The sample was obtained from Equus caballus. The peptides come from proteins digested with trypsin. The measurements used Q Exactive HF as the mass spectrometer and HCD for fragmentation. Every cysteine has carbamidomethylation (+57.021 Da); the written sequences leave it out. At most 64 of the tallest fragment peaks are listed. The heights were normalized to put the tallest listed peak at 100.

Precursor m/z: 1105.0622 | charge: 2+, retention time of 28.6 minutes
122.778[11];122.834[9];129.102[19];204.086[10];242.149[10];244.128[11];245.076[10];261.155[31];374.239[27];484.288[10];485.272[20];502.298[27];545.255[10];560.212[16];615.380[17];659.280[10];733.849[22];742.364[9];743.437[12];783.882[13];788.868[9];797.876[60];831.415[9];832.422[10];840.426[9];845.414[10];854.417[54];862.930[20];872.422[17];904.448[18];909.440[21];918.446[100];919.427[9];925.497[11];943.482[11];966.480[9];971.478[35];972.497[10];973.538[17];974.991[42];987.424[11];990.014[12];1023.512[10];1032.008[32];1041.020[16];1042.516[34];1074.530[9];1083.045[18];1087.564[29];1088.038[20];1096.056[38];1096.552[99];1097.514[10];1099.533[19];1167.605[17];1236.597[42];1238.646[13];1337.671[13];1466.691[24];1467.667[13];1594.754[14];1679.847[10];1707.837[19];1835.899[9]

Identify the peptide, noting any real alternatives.
- TEELNREVAGHTEQLQINK - secure

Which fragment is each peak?
y1-H2O at 129.10 | int. QL at 242.15 | y2-NH3 at 244.13 | y2 at 261.16 | y3 at 374.24 | y4-H2O at 484.29 | y4-NH3 at 485.27 | y4 at 502.30 | y5 at 615.38 | b13++ at 733.85 | y6 at 743.44 | b14-H2O++ at 788.87 | b14++ at 797.88 | b15-H2O++ at 845.41 | b15++ at 854.42 | b7 at 872.42 | b16-H2O++ at 909.44 | b16++ at 918.45 | y16++ at 925.50 | a8 at 943.48 | b17-NH3++ at 966.48 | b8 at 971.48 | y8 at 973.54 | b17++ at 974.99 | y17++ at 990.01 | b18-NH3++ at 1023.51 | b18++ at 1032.01 | b9 at 1042.52 | precursor-H2O++ at 1096.06 | precursor-NH3++ at 1096.55 | b10 at 1099.53 | y10 at 1167.61 | b11 at 1236.60 | y11 at 1238.65 | b13 at 1466.69 | b14 at 1594.75 | b15 at 1707.84 | b16 at 1835.90

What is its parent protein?
Keratin, type I cytoskeletal 19 (A0A3Q2L5E0), residues 275 to 293.

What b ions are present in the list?
b7, b8, b9, b10, b11, b13, b14, b15, b16, b17 and b18.

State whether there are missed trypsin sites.
The peptide has 1, after R6.

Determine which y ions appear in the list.
y2, y3, y4, y5, y6, y8, y10, y11, y16 and y17.